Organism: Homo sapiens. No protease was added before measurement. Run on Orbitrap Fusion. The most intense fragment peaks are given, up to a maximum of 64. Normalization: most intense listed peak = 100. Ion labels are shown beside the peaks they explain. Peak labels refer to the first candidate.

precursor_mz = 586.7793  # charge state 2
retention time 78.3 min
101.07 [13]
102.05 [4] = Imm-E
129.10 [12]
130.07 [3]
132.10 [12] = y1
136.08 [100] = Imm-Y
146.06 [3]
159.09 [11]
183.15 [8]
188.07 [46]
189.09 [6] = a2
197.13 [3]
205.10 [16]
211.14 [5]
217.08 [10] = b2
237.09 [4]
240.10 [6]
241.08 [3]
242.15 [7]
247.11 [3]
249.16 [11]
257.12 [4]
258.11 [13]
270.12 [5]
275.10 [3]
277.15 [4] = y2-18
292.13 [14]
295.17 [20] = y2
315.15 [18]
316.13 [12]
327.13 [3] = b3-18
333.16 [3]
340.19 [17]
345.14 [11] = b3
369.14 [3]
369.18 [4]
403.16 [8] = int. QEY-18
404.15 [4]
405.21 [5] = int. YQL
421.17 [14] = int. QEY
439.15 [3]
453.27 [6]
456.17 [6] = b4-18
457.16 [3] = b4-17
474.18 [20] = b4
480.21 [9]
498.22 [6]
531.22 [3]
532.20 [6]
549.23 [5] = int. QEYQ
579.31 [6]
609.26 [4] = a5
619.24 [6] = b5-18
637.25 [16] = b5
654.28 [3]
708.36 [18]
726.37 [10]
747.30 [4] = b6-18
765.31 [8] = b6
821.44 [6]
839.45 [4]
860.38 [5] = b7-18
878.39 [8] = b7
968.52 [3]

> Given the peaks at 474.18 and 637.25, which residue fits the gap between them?
Gap 163.07: tyrosine (Y), residue mass 163.06.

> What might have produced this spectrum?
SEQEYQLYL
Reliability: 99%

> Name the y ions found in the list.
y1 and y2.

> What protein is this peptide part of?
DNA methyltransferase 1-associated protein 1 (DMAP1, Q9NPF5), residues 139 to 147.

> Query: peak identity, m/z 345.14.
Peak m/z 345.14 -> b3: the first 3 residues (SEQ), charge 1+.

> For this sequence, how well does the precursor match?
Calculation gives m/z 586.7771, hence an error of +3.7 ppm.